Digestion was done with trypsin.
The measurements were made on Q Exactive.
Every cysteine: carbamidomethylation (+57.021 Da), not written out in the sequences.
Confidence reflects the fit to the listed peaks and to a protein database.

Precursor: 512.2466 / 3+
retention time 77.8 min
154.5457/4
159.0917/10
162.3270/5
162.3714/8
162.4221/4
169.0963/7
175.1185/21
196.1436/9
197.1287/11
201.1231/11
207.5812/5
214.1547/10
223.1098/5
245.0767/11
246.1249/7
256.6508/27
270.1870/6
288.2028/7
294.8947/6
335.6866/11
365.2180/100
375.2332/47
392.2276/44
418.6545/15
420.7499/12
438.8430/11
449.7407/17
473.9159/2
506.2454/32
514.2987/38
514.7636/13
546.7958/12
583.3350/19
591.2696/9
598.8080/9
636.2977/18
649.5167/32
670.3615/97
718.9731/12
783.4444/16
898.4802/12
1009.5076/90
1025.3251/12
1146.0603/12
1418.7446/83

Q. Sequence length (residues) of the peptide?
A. 13 residues in total.

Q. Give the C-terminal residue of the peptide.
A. R (arginine).

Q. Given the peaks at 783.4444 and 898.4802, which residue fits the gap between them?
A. The observed gap, 115.0358, agrees with the residue mass of aspartate (D), 115.0269.

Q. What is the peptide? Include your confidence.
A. QLS(ph)VEDLSAHSLR (0.99)

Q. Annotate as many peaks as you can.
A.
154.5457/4 n/a
159.0917/10 n/a
162.3270/5 n/a
162.3714/8 n/a
162.4221/4 n/a
169.0963/7 n/a
175.1185/21 y1
196.1436/9 n/a
197.1287/11 n/a
201.1231/11 int. LS
207.5812/5 n/a
214.1547/10 a2
223.1098/5 n/a
245.0767/11 int. ED
246.1249/7 n/a
256.6508/27 y4^2
270.1870/6 n/a
288.2028/7 y2
294.8947/6 n/a
335.6866/11 y6^2
365.2180/100 n/a
375.2332/47 y3
392.2276/44 y7^2
418.6545/15 n/a
420.7499/12 n/a
438.8430/11 n/a
449.7407/17 y8^2
473.9159/2 n/a
506.2454/32 prec-H2O^3
514.2987/38 n/a
514.7636/13 n/a
546.7958/12 n/a
583.3350/19 y5
591.2696/9 n/a
598.8080/9 n/a
636.2977/18 n/a
649.5167/32 n/a
670.3615/97 y6
718.9731/12 n/a
783.4444/16 y7
898.4802/12 y8
1009.5076/90 y9-H2O
1025.3251/12 n/a
1146.0603/12 n/a
1418.7446/83 n/a

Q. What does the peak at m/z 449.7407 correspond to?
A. The signal at m/z 449.7407 corresponds to y8^2, namely the last 8 residues (DLSAHSLR), charge 2+.

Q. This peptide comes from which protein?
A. Brain-enriched guanylate kinase-associated protein-like (LOC113121193, A0A6P6RPJ5, Carassius auratus), residues 449 to 461.